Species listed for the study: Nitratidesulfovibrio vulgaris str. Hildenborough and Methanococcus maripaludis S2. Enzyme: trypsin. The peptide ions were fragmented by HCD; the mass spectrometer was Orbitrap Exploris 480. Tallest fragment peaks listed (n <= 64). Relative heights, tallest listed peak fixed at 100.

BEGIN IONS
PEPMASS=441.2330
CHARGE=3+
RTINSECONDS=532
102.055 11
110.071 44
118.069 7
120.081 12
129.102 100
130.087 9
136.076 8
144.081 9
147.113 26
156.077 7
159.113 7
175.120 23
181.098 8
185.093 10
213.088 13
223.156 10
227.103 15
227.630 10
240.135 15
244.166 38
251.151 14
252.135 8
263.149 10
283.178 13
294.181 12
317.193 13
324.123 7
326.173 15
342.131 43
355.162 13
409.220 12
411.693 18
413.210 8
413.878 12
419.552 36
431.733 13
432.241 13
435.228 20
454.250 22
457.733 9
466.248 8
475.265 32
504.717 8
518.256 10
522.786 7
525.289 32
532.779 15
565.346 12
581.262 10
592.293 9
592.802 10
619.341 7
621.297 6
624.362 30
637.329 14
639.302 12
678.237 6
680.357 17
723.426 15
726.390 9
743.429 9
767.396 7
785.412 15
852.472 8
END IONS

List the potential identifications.
EKDPEVVAHAAR (99%)

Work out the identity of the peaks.
| m/z | ion |
|---|---|
| 110.071 | Imm-H |
| 342.131 | int. DPE |
| 475.265 | y(9)^2+ |
| 525.289 | y(5) |
| 624.362 | y(6) |
| 175.120 | y(1) |
| 454.250 | y(4) |
| 435.228 | prec-H2O^3+ |
| 723.426 | y(7) |
| 532.779 | y(10)^2+ |
| 326.173 | int. PEV |
| 240.135 | b(2)-H2O |
| 227.103 | b(4)-NH3^2+ |
| 317.193 | y(3) |
| 355.162 | b(3)-H2O |
| 102.055 | a(1) |
| 581.262 | b(5)-H2O |
| 227.630 | y(4)^2+ |
| 263.149 | y(5)^2+ |
| 852.472 | y(8) |

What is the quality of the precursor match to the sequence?
Theory gives m/z 441.2335; the error is then -1.1 ppm.

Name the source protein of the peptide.
2-amino-3,7-dideoxy-D-threo-hept-6-ulosonate synthase (aroA', Q6LZE3, Methanococcus maripaludis), residues 162 to 173.